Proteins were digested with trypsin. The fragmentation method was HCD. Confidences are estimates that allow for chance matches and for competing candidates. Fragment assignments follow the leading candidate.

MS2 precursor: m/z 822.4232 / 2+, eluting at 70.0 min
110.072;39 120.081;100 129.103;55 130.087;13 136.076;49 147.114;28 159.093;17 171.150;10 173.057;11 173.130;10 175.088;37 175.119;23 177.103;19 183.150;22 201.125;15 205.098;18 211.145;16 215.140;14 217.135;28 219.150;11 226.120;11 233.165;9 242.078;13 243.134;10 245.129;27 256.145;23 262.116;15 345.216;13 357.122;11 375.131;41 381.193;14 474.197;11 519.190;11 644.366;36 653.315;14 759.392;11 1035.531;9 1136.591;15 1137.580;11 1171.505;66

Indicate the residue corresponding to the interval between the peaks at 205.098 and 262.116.
Gap: 57.018 | Match: glycine (G) | Residue mass: 57.021

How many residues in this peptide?
Length: 15 residues.

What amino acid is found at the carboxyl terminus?
It is lysine (K).

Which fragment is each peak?
m/z 120.081: Imm-F
m/z 129.103: y1-H2O
m/z 130.087: y1-NH3
m/z 136.076: Imm-Y
m/z 147.114: y1
m/z 177.103: a2
m/z 205.098: b2
m/z 262.116: b3
m/z 644.366: y6
m/z 759.392: y7
m/z 1035.531: y9
m/z 1136.591: y10

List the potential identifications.
GFGFVTYLDPSVVDK
Match probability: 99%

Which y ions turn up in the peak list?
y1, y6, y7, y9 and y10.

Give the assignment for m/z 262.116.
The identity of the m/z 262.116 peak is b3: the first 3 residues (GFG), charge 1+.

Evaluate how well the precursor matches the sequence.
Theoretical m/z 822.4194; mass error +4.6 ppm.

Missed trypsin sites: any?
No, none.